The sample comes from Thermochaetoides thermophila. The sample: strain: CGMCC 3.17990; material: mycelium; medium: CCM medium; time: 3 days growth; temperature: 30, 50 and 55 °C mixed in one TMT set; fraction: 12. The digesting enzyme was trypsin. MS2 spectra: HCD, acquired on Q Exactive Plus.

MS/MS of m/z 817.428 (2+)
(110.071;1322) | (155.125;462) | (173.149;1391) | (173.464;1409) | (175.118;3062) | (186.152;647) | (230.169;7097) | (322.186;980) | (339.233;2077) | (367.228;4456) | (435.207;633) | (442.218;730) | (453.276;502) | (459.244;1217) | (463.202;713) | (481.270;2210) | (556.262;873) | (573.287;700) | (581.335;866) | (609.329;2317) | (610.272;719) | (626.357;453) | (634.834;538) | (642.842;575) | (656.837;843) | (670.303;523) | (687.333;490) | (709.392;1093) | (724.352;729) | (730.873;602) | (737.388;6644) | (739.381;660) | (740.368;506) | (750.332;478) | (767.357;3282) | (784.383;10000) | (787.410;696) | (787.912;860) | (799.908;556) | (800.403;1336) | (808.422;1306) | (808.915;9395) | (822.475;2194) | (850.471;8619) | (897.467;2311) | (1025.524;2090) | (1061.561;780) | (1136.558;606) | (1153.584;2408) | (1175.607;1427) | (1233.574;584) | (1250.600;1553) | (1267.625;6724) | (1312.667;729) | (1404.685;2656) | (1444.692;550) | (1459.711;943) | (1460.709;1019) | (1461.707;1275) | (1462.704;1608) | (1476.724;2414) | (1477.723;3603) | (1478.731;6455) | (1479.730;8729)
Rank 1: [TMT6plex]-HNQQIPNNHFR (confidence 0.99)
Formula: C68[13C]4H109N24[15N]O19; From protein: 60S ribosomal protein L13 (CTHT_0045000, G0S992); Position in protein: 5-15; Taxon: Chaetomium thermophilum; Observed mass: 1632.841 Da
Explained peaks:
175.118	y1
322.186	y2
459.244	y3
573.287	y4
687.333	y5
784.383	y6
897.467	y7
1025.524	y8
1153.584	y9
1267.625	y10
367.228	b1
481.270	b2
609.329	b3
737.388	b4
850.471	b5
1061.561	b7
1175.607	b8
1312.667	b9
656.837	b9(2+)
442.218	y3-NH3
556.262	y4-NH3
670.303	y5-NH3
767.357	y6-NH3
1136.558	y9-NH3
1250.600	y10-NH3
339.233	a1
453.276	a2
581.335	a3
709.392	a4
822.475	a5
808.422	parent-H2O(2+)
808.915	parent-NH3(2+)
463.202	internal-PNNH
610.272	internal-PNNHF
110.071	Imm-H
230.169	whole tag